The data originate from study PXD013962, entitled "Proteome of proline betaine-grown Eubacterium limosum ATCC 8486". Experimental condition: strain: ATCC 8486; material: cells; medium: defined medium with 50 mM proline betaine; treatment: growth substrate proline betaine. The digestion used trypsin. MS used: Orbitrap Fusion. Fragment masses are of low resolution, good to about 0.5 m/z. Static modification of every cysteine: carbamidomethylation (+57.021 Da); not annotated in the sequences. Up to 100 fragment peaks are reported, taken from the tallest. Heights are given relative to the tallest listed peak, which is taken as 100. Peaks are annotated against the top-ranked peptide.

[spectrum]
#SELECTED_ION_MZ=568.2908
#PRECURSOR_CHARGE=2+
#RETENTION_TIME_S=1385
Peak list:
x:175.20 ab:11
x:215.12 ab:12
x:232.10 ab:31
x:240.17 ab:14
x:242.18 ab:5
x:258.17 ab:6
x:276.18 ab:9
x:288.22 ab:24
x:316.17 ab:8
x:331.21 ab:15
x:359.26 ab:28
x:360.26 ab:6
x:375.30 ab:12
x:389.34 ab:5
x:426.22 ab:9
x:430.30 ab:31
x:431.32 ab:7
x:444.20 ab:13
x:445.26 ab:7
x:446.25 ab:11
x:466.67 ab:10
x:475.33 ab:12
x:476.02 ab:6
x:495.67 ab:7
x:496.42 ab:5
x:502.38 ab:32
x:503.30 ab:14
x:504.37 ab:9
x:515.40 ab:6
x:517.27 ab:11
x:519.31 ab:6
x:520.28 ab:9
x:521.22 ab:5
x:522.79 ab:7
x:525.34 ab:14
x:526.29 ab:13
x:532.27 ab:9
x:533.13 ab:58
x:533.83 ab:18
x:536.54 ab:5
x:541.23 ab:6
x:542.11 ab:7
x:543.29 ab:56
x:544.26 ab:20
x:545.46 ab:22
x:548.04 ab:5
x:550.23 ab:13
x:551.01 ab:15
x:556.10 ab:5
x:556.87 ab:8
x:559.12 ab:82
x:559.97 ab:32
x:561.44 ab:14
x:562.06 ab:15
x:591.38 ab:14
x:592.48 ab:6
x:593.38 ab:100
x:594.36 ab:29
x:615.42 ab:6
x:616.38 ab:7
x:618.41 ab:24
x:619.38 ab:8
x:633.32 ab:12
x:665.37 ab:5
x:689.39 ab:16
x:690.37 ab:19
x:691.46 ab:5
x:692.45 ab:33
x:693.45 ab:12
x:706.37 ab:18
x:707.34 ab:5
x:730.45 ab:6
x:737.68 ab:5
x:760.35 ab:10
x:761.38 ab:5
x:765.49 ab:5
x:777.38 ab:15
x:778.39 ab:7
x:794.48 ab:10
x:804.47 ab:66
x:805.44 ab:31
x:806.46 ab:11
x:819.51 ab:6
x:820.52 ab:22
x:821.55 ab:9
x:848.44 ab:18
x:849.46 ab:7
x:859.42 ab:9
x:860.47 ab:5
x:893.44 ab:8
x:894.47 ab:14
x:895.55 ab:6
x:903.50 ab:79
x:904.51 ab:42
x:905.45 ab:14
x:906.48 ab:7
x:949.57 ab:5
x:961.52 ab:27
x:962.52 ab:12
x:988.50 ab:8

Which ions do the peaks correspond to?
175.20 (y1 +R) | 288.22 (y2 +I) | 359.26 (y3 +A) | 430.30 (y4 +A) | 593.38 (y5 +Y) | 692.45 (y6 +V) | 820.52 (y7 +Q) | 949.57 (y8 +E) | 475.33 (y8++) | 533.13 (y9++ +D) | 316.17 (b3 +ADE) | 444.20 (b4 +Q) | 543.29 (b5 +V) | 706.37 (b6 +Y) | 777.38 (b7 +A) | 848.44 (b8 +A) | 961.52 (b9 +I) | 426.22 (b4-H2O) | 525.34 (b5-H2O) | 689.39 (b6-NH3) | 760.35 (b7-NH3) | 559.12 (prec-H2O++) | 360.26 (y3 isotope) | 431.32 (y4 isotope) | 544.26 (b5 isotope) | 594.36 (y5 isotope) | 693.45 (y6 isotope) | 707.34 (b6 isotope) | 761.38 (b7-NH3 isotope) | 778.39 (b7 isotope) | 821.55 (y7 isotope) | 849.46 (b8 isotope) | 962.52 (b9 isotope)

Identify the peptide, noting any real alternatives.
#1 ADEQVYAAIR	very strong, 99%

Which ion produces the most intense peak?
That peak, m/z 593.38, is y5: the last 5 residues (YAAIR), charge 1+.

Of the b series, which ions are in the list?
b3, b4, b5, b6, b7, b8 and b9.

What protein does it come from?
1-(5-phosphoribosyl)-5-amino-4-imidazole-carboxylate carboxylase (B2M23_11060, A0AAC9W3G5), residues 84 to 93 (shared; other genes: 1).